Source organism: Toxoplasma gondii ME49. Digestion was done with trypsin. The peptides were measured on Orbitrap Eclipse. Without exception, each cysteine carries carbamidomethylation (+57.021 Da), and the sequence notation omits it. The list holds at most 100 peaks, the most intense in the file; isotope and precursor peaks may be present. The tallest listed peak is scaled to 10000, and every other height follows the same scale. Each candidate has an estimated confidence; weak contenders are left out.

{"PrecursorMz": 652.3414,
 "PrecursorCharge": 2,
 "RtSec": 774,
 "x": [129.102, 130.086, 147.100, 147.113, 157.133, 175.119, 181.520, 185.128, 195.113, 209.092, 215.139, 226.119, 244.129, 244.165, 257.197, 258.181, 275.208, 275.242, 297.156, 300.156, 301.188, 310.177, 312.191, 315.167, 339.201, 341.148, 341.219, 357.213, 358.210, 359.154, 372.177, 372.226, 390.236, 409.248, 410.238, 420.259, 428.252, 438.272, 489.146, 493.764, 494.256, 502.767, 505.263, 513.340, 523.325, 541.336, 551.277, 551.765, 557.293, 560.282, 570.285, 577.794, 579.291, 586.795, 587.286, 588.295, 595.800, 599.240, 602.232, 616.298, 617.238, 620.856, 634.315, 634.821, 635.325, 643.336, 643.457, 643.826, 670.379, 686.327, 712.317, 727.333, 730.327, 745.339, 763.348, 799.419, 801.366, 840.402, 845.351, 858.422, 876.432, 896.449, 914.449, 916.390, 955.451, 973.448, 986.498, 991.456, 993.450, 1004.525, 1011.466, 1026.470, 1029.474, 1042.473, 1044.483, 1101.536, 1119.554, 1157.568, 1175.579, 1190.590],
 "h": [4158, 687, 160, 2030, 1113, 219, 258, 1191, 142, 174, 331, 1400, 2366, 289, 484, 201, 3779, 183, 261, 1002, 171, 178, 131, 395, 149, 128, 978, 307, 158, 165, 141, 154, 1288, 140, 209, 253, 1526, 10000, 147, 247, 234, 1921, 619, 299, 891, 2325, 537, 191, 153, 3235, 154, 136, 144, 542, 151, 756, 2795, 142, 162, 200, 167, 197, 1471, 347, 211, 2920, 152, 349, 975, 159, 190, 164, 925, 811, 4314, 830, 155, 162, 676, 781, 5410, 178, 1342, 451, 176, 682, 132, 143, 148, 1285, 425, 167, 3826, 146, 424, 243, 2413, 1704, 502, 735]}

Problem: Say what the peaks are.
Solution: y1 = 147.113, y2 = 275.208, y3 = 390.236, y4 = 505.263, y6 = 763.348, y7 = 876.432, y8 = 1004.525, y8^2+ = 502.767, y9 = 1119.554, y9^2+ = 560.282, y10 = 1190.590, y10^2+ = 595.800, b2 = 185.128, b3 = 300.156, b4 = 428.252, b5 = 541.336, b6 = 670.379, b7 = 799.419, b8 = 914.449, b9 = 1029.474, b10 = 1157.568, b10^2+ = 579.291, y1-18 = 129.102, y1-17 = 130.086, y2-18 = 257.197, y2-17 = 258.181, y3-18 = 372.226, y5-18 = 616.298, y6-18 = 745.339, y7-18 = 858.422, y8-18^2+ = 493.764, y8-17^2+ = 494.256, y9-18 = 1101.536, y9-18^2+ = 551.277, y9-17^2+ = 551.765, y10-18^2+ = 586.795, y10-17^2+ = 587.286, b4-18 = 410.238, b5-18 = 523.325, b9-18 = 1011.466, b10-18^2+ = 570.285, a2 = 157.133, a5 = 513.340, precursor-18^2+ = 643.336, precursor-17^2+ = 643.826, int(DK) = 244.129, int(ADK) = 315.167, int(DKI) = 357.213, int(DDK) = 359.154, int(IEE) = 372.177, int(EEDD) = 489.146

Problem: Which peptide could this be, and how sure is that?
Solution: LADKIEEDDKK, almost certain, 99%